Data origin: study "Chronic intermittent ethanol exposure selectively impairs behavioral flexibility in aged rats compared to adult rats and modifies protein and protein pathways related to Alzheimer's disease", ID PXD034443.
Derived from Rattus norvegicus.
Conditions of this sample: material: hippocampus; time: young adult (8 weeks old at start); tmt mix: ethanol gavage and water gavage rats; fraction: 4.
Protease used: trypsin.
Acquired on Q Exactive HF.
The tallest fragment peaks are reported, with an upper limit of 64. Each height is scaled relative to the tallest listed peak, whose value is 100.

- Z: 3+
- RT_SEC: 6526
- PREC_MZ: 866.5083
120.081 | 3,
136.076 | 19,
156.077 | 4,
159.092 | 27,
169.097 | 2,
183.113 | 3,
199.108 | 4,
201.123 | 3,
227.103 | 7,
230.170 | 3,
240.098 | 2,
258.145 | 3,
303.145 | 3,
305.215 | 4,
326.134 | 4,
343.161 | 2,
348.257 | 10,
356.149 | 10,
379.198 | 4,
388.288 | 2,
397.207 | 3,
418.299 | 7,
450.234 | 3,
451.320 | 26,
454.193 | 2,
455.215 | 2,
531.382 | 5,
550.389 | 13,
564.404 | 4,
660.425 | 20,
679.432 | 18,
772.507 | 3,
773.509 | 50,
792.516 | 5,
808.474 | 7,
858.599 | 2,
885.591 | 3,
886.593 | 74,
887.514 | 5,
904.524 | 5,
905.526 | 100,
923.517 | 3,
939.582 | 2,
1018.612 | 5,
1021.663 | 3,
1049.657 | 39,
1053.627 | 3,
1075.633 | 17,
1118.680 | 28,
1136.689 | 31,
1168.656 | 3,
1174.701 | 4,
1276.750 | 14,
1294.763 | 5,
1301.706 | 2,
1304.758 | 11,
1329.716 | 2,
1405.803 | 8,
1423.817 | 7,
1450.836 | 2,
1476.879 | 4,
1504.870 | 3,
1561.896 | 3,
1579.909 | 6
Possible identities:
#1 [+304.2071]-ILELLYSWTVGLPEEVK[+304.2071] (prob. 99%)
Formula: C111[13C]14H199N21[15N]4O33; Monoisotopic mass: 2596.5013 Da; Intensity explained: 83%; Cleavages seen: 15 of 16; Observed mass: 2596.503 Da; Order not fixed by the main ion series: W8-T9
Fragment matches:
ion	m/z
y5	905.526
b5	886.593
b4	773.509
b6	1049.657
b7	1136.689
b7-18	1118.680
W immonium	159.092
y1	451.320
b3	660.425
Y immonium	136.076
y3	679.432
y7	1075.633
y2	550.389
b8-18	1304.758
b9-18	1405.803
y4	808.474
b9	1423.817
b1	418.299
int PE	227.103
b11	1579.909
y5-18	887.514
y6	1018.612
b2	531.382
y8	1174.701
intact tag	305.215
int PE-28	199.108
b10-18	1504.870
b11-18	1561.896
a6	1021.663
int GLPE	397.207
int TVG	258.145
int TV-18	183.113
int TV	201.123
int PEEV	455.215
a5	858.599